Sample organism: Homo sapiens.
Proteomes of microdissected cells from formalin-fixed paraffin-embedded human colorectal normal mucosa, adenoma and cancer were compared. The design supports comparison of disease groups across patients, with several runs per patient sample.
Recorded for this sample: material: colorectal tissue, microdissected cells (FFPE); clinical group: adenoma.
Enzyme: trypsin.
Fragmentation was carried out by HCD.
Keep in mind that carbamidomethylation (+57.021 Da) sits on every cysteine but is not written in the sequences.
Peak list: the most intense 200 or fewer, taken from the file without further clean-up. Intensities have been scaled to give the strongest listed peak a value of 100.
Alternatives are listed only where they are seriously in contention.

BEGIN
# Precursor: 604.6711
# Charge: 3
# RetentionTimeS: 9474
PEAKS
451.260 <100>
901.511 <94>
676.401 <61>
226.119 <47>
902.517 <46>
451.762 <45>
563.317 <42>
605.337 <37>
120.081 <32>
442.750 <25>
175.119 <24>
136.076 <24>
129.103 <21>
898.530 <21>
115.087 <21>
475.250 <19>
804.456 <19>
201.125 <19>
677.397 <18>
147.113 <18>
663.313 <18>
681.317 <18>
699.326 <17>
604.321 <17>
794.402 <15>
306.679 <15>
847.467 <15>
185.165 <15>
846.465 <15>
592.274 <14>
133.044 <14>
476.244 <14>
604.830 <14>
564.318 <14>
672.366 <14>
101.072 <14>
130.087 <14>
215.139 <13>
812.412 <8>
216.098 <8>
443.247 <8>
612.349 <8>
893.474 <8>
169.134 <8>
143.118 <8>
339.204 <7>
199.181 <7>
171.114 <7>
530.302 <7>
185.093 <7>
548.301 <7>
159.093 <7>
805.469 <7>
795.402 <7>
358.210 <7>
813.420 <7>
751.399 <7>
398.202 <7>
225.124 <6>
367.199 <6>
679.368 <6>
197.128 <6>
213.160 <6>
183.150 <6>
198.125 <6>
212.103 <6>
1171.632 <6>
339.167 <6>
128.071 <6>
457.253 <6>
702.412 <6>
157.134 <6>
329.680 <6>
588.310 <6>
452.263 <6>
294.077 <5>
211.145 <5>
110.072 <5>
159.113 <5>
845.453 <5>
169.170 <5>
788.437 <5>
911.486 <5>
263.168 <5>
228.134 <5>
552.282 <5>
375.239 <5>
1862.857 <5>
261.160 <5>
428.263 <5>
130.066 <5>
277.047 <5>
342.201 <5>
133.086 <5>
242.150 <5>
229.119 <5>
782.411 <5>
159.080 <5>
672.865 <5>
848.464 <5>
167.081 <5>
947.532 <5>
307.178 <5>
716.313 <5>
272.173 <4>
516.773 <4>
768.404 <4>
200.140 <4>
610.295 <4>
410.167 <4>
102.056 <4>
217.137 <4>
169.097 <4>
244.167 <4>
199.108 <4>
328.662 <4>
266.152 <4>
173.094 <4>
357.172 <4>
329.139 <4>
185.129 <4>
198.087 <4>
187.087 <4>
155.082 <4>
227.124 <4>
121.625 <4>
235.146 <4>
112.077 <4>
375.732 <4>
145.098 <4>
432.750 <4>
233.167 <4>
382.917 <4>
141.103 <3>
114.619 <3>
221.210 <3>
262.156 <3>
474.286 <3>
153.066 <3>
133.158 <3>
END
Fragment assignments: imm. Q 101.07; a1 102.06; y1 175.12; a2 199.11; PQL internal 339.20; y3-NH3 358.21; y3 375.24; PSVN internal 398.20; y8-NH3(2+) 442.75; y8(2+) 451.26; y8(2+) iso1 451.76; y8(2+) iso2 452.26; y5 563.32; y5 iso1 564.32; y6 676.40; b7-H2O 681.32; b7 699.33; b8-H2O 794.40; b8-H2O iso1 795.40; y7 804.46; b8 812.41; b8 iso1 813.42; b9-H2O 893.47; y8 901.51; y8 iso1 902.52; b9 911.49
Call: EPSVNTALVPQLSTISR (confident, 99%)
Precursor mass error: +6.9 ppm
Explained intensity: 40%
Bonds covered: 8 of 16
Protein match: Mineralocorticoid receptor (NR3C2, P08235)
Protein positions: 716-732
Taxon: Homo sapiens
Neutral mass: 1810.991 Da
Order not fixed by the main ion series: E1-A7, S13-T14, I15-S16